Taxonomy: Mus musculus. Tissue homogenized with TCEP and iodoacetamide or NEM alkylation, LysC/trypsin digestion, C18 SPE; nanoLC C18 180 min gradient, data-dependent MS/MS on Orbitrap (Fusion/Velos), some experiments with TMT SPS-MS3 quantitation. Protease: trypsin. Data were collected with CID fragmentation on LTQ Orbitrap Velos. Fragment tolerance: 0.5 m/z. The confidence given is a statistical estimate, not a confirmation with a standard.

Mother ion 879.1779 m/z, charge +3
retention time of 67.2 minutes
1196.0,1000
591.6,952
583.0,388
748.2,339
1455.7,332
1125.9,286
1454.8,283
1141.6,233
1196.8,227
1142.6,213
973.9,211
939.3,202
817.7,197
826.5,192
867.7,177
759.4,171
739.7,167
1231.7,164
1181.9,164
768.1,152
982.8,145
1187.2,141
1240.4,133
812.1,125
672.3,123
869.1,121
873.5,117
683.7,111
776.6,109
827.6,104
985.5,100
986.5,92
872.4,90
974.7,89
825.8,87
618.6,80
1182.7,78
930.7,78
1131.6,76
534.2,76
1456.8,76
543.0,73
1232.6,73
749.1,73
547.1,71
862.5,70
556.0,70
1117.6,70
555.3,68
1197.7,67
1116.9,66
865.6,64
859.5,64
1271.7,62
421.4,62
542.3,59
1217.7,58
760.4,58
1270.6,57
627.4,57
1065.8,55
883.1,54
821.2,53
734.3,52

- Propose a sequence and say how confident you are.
  [TMT6plex]-RLVSRPQDALEGVILSPSLEAR
Reliability: 99%

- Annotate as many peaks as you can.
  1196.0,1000 [b20^2+]
591.6,952 [b8^2+]
583.0,388 [?]
748.2,339 [b11^2+]
1455.7,332 [?]
1125.9,286 [y21^2+]
1454.8,283 [y14]
1141.6,233 [y11]
1196.8,227 [?]
1142.6,213 [y11 isotope]
973.9,211 [?]
939.3,202 [b15^2+]
817.7,197 [?]
826.5,192 [?]
867.7,177 [?]
759.4,171 [y7]
739.7,167 [?]
1231.7,164 [b21^2+]
1181.9,164 [?]
768.1,152 [?]
982.8,145 [b16^2+]
1187.2,141 [?]
1240.4,133 [?]
812.1,125 [?]
672.3,123 [y6]
869.1,121 [?]
873.5,117 [?]
683.7,111 [?]
776.6,109 [b12^2+ or y15-H2O^2+]
827.6,104 [?]
985.5,100 [y9]
986.5,92 [?]
872.4,90 [y8]
974.7,89 [?]
825.8,87 [b13^2+]
618.6,80 [?]
1182.7,78 [?]
930.7,78 [?]
1131.6,76 [b19^2+]
534.2,76 [?]
1456.8,76 [?]
543.0,73 [y10^2+]
1232.6,73 [?]
749.1,73 [?]
547.1,71 [?]
862.5,70 [?]
556.0,70 [?]
1117.6,70 [?]
555.3,68 [?]
1197.7,67 [?]
1116.9,66 [?]
865.6,64 [?]
859.5,64 [?]
1271.7,62 [?]
421.4,62 [b5^2+]
542.3,59 [?]
1217.7,58 [?]
760.4,58 [y7 isotope]
1270.6,57 [y12]
627.4,57 [?]
1065.8,55 [?]
883.1,54 [?]
821.2,53 [?]
734.3,52 [?]